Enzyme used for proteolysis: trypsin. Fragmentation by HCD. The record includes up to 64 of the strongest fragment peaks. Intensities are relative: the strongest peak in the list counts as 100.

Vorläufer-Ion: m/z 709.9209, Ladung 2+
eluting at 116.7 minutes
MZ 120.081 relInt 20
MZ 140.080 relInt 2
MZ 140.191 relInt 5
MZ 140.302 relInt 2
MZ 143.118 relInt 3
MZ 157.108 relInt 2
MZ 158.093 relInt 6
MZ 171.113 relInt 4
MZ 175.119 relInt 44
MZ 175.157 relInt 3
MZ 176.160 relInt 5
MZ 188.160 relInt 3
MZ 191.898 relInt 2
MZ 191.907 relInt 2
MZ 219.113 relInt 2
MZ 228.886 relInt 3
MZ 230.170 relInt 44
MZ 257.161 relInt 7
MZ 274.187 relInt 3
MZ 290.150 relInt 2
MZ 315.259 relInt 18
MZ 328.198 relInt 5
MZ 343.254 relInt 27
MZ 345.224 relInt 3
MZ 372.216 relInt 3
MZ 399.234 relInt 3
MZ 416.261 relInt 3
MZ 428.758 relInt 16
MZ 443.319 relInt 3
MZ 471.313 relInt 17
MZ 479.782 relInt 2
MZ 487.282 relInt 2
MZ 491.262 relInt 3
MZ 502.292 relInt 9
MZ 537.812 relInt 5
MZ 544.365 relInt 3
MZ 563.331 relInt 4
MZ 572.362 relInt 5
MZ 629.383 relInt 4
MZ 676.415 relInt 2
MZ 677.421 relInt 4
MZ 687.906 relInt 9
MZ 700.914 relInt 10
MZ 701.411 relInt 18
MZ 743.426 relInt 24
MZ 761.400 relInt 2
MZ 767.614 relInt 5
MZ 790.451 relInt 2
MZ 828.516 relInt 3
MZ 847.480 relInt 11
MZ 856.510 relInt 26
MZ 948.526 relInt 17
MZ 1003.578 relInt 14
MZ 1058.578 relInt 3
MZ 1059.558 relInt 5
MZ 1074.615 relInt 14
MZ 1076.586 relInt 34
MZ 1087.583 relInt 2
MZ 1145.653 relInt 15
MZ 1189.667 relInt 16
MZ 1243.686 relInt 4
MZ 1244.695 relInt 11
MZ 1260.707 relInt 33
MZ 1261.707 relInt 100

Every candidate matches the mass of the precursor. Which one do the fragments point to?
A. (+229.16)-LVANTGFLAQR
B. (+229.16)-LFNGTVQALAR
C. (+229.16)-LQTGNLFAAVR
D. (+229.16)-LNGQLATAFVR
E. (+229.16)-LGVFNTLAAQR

C, (+229.16)-LQTGNLFAAVR.

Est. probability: 0.99
Identified fragments:
| m/z | ion |
|---|---|
| 120.081 | imm. F |
| 143.118 | AV-CO internal |
| 157.108 | y1-H2O |
| 158.093 | y1-NH3 |
| 171.113 | AV internal |
| 175.119 | y1 |
| 219.113 | FA internal |
| 230.170 | whole tag |
| 257.161 | y2-NH3 |
| 274.187 | y2 |
| 290.150 | FAA internal |
| 315.259 | a1 |
| 328.198 | y3-NH3 |
| 343.254 | b1 |
| 345.224 | y3 |
| 399.234 | y4-NH3 |
| 416.261 | y4 |
| 443.319 | a2 |
| 471.313 | b2 |
| 544.365 | a3 |
| 563.331 | y5 |
| 572.362 | b3 |
| 629.383 | b4 |
| 676.415 | y6 |
| 700.914 | parent-H2O++ |
| 701.411 | parent-NH3++ |
| 743.426 | b5 |
| 790.451 | y7 |
| 828.516 | a6 |
| 847.480 | y8 |
| 856.510 | b6 |
| 948.526 | y9 |
| 1003.578 | b7 |
| 1058.578 | y10-H2O |
| 1059.558 | y10-NH3 |
| 1074.615 | b8 |
| 1076.586 | y10 |
| 1145.653 | b9 |